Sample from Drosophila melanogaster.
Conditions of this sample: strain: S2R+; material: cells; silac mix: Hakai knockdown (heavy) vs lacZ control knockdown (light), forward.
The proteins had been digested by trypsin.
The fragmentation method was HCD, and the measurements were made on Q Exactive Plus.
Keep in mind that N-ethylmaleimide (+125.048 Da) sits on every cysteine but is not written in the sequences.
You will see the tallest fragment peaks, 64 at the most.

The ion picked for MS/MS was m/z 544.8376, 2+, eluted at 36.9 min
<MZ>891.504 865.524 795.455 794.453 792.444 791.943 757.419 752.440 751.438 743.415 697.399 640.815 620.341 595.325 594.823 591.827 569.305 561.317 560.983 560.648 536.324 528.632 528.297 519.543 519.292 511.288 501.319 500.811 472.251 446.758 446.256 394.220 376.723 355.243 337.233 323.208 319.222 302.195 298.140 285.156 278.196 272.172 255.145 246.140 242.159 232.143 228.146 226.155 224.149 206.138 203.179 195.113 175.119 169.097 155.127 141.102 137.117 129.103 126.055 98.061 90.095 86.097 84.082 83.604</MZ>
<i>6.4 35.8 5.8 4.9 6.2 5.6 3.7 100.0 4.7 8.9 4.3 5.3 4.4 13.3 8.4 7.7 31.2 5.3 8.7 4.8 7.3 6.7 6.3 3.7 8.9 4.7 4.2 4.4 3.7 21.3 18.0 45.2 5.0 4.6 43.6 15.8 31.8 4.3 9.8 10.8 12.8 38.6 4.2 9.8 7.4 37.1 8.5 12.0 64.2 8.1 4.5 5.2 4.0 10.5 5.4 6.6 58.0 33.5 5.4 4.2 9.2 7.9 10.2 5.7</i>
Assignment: SK(+8.01)LPNSVLSK(+8.01) - 99%
Modified residues: a heavy SILAC label on K2 and a heavy SILAC label on K10
Formula: C35[13C]12H85N9[15N]4O15
Calculated mass: 1087.6572 Da
Precursor mass error: +3.2 ppm
Share of listed intensity explained: 43%
Cleavages seen: 6 of 9
Identified fragments: 752.44 -> y(7), 224.15 -> b(2), 137.12 -> y(1)-H2O, 337.23 -> b(3), 865.52 -> y(8), 319.22 -> b(3)-H2O, 206.14 -> b(2)-H2O, 86.10 -> imm. L/I, 242.16 -> y(2), 536.32 -> prec-NH3²⁺, 155.13 -> y(1), 376.72 -> y(7)²⁺, 511.29 -> PNSVL internal, 355.24 -> y(3), 501.32 -> y(9)²⁺